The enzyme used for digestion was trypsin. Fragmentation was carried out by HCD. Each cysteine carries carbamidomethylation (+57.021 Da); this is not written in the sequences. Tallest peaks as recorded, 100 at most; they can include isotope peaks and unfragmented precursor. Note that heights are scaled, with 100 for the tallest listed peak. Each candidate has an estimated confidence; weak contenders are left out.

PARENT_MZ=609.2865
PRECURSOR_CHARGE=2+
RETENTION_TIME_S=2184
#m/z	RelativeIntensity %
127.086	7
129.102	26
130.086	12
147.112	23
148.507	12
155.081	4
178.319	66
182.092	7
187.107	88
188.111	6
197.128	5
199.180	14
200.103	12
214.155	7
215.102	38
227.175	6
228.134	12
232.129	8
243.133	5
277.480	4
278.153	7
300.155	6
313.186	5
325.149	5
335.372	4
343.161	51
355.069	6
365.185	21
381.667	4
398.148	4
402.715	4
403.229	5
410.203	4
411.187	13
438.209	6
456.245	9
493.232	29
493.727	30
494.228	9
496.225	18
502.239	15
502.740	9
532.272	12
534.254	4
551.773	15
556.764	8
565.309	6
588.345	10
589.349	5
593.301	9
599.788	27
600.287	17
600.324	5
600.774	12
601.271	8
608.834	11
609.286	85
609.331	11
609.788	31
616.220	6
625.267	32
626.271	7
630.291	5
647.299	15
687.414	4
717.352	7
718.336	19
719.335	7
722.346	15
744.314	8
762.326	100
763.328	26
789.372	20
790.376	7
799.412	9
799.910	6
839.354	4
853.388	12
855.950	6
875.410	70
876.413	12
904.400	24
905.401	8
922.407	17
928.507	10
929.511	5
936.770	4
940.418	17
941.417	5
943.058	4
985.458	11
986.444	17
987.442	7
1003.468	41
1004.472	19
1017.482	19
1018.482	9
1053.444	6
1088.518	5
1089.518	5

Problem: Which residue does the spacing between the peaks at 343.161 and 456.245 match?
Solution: The two peaks differ by 113.084; this matches leucine or isoleucine (L/I), residue mass 113.084.

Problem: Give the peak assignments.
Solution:
mz,ion
147.11,y1 +K
278.15,y2 +M
365.19,y3 +S
496.23,y4 +M
625.27,y5 +E
762.33,y6 +H
381.67,y6^2
875.41,y7 +I
438.21,y7^2
1003.47,y8 +Q
502.24,y8^2
551.77,y9^2 +V
215.10,b2 +DV
343.16,b3 +Q
456.25,b4 +I
593.30,b5 +H
722.35,b6 +E
853.39,b7 +M
940.42,b8 +S
129.10,y1-18
130.09,y1-17
744.31,y6-18
985.46,y8-18
986.44,y8-17
493.23,y8-18^2
493.73,y8-17^2
325.15,b3-18
922.41,b8-18
1053.44,b9-18
187.11,a2
565.31,a5
600.77,precursor-17^2
609.29,precursor^2
228.13,internal VQ
398.15,internal HEM
188.11,a2 13C
494.23,y8-17^2 13C
502.74,y8^2 13C
601.27,precursor-17^2 13C
609.79,precursor^2 13C
626.27,y5 13C
763.33,y6 13C
876.41,y7 13C
941.42,b8 13C
987.44,y8-17 13C
1004.47,y8 13C

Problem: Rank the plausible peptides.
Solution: DVQIHEMSMK
Estimated confidence: 99%
Other possibilities: none

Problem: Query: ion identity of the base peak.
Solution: The ion at m/z 762.326 is y6, corresponding to the last 6 residues (HEMSMK), charge 1+.

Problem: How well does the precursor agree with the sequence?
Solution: Calculated m/z: 609.2863; error: +0.3 ppm.

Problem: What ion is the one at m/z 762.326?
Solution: The ion at m/z 762.326 is y6, corresponding to the last 6 residues (HEMSMK), charge 1+.